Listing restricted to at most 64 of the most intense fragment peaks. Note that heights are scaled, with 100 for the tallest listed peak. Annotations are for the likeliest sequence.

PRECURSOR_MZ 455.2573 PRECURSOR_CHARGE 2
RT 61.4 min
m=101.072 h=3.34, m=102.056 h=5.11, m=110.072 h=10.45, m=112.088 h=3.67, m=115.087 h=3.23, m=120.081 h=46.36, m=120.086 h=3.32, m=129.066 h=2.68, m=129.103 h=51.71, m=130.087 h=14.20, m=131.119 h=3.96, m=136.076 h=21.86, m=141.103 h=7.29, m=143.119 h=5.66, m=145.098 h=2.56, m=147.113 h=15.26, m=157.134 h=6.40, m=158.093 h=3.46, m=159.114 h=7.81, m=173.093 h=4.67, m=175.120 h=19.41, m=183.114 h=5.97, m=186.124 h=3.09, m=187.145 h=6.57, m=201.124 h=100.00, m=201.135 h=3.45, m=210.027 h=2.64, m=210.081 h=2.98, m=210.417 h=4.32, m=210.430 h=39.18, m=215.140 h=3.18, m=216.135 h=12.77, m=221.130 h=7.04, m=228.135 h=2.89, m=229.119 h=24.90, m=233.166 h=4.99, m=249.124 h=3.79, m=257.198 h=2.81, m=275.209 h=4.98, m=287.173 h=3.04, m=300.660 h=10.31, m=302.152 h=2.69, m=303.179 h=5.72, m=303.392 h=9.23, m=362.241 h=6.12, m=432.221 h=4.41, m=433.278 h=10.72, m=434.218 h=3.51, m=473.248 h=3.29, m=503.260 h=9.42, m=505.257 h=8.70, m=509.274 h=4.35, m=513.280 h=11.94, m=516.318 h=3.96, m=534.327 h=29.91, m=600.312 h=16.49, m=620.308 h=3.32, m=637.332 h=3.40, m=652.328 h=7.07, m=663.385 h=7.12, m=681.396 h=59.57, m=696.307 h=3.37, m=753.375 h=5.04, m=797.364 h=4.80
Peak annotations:
- 147.113: y1 +K
- 275.209: y2 +K
- 362.241: y3 +S
- 433.278: y4 +A
- 534.327: y5 +T
- 681.396: y6 +F
- 229.119: b2 +DL
- 129.103: y1-H2O
- 130.087: y1-NH3
- 257.198: y2-H2O
- 516.318: y5-H2O
- 663.385: y6-H2O
- 201.124: a2
- 145.098: int. TA-CO
- 173.093: int. TA
- 216.135: int. SK
- 221.130: int. FT-CO
- 249.124: int. FT
- 287.173: int. ASK
- 120.081: imm F
Putative IDs: {"DLFTASKK": "99%"}
PTMs: none
Chemical formula: C41H68N10O13
Precursor mass error: +3.6 ppm
Explained intensity: 58%
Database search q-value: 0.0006
From protein: Protoporphyrinogen oxidase (Ppox, Q9U8D0)
Organism: Drosophila melanogaster
Observed mass: 908.500 Da
Order not shown by the fragments: D1-L2

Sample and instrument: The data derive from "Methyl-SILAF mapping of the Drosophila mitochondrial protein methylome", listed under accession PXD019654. Sample species: Drosophila melanogaster. Digest: trypsin. MS/MS fragmentation: HCD.